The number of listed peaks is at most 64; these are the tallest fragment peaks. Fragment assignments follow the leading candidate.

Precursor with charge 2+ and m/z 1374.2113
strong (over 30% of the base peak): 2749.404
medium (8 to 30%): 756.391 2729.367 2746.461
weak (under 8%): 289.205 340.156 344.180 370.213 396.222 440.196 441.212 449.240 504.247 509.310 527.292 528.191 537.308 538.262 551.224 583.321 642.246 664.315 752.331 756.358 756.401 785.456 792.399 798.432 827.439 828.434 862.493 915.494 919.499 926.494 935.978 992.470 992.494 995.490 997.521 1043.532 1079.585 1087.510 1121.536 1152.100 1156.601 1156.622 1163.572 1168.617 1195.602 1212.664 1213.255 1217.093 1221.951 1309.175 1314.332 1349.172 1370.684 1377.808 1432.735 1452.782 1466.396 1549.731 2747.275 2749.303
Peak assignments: y6 = 785.456; y8 = 1043.532; y9 = 1156.622; y21 2+ = 1212.664; b4 = 551.224; b5 = 664.315; b8 = 992.494; b9 = 1121.536; y4-NH3 = 527.292; y16-NH3 2+ = 926.494
Rank 1: YC[Carbamidomethyl]VQLSQIQ[Deamidated]AQISALEEQLQQIR (prob. 45%) or YC[Carbamidomethyl]VQLSQIQAQISALEEQLQQIR selected as M+1 (prob. 25%) or YC[Carbamidomethyl]VQLSQIQAQ[Deamidated]ISALEEQLQQIR (prob. 5%) or YC[Carbamidomethyl]VQLSQ[Deamidated]IQAQISALEEQLQQIR (prob. 5%)
Source protein: Keratin, type I cytoskeletal 10 (KRT10, P13645) | Location: 400-422 | Organism: Homo sapiens | Observed mass: 2746.408 Da

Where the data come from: The material is from Chryseobacterium nematophagum. Experimental condition: material: culture supernatant (secreted proteins); time: overnight culture; extract: TCA precipitation. Proteolysis: trypsin. These spectra were measured on timsTOF HT.